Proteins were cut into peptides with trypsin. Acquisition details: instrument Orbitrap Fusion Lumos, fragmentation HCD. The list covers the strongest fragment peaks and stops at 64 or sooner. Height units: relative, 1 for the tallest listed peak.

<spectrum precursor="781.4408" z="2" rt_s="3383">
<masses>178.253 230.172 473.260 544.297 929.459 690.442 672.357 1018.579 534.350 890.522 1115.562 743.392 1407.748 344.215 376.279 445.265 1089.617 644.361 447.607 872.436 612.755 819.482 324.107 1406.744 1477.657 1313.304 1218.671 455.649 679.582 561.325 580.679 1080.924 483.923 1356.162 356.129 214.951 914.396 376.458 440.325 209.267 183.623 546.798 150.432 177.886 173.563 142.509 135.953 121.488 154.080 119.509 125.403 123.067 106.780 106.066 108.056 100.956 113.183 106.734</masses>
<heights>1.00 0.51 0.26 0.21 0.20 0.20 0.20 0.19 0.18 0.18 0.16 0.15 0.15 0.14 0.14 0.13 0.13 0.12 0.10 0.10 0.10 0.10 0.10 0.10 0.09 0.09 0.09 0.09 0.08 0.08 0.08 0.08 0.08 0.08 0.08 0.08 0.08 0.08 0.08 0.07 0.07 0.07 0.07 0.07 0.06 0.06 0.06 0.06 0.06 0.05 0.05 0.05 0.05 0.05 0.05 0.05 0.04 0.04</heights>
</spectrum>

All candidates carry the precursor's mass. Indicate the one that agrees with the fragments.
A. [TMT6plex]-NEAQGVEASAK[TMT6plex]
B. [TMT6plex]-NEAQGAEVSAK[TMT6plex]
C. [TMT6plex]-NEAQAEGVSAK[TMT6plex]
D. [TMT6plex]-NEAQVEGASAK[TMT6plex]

[TMT6plex]-NEAQAEGVSAK[TMT6plex] (C). The b and y ions that match come to 11 for A, 12 for B, 16 for C and 11 for D.

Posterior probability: 0.99
Marked peaks: whole tag (230.172), b1 (344.215), y1 (376.279), a2 (445.265), b2 (473.260), y3 (534.350), b3 (544.297), a4 (644.361), b4 (672.357), y5 (690.442), b5 (743.392), y6 (819.482), b6 (872.436), y7 (890.522), b7 (929.459), y8 (1018.579), y9 (1089.617), b9 (1115.562), y10 (1218.671)